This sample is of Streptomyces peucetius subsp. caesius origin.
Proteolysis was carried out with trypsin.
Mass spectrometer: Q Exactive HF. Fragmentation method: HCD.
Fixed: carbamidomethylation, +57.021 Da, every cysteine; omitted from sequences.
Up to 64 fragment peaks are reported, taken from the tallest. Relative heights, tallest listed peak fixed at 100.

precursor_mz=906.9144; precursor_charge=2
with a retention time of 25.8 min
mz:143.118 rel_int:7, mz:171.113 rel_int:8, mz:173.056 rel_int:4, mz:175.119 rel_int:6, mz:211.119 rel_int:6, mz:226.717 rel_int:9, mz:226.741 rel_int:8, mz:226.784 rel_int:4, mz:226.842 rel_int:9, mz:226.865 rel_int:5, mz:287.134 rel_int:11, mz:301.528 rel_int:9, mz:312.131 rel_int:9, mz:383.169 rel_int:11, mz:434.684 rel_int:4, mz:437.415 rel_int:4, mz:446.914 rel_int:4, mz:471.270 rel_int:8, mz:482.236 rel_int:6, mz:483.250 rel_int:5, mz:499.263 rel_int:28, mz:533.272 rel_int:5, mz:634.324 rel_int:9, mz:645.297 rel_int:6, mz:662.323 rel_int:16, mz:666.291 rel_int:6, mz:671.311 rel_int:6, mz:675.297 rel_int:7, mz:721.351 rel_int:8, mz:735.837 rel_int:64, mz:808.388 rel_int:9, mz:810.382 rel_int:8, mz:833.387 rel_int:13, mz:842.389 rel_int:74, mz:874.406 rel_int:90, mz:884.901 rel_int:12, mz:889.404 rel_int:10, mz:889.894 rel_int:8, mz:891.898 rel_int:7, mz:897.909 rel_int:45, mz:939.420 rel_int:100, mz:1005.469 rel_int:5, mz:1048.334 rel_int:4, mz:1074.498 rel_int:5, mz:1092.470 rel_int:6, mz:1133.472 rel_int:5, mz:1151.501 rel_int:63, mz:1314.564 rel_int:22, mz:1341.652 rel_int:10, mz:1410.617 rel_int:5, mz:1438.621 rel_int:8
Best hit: VAGDRYPDMSSTSAARE
Assignment confidence: 99%
Chemical formula: C73H117N23O29S
Calculated mass: 1811.8108 Da
Precursor error: +1.9 ppm
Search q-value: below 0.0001
Order not fixed by the main ion series: V1-A2, G3-D4, P7-D8, M9-S10, S11-T12, S13-A14, A15-R16
Ion assignments: [(143.118, "a2"), (171.113, "b2"), (173.056, "internal GD"), (287.134, "y2-NH3"), (471.270, "a5"), (482.236, "b5-NH3"), (499.263, "b5"), (533.272, "y5"), (645.297, "b6-NH3"), (662.323, "b6"), (675.297, "b13-H2O²⁺"), (721.351, "y7"), (735.837, "y13²⁺"), (833.387, "b16²⁺"), (874.406, "b8"), (897.909, "precursor-H2O²⁺"), (939.420, "y9"), (1092.470, "b10"), (1151.501, "y11"), (1314.564, "y12"), (1438.621, "b14")]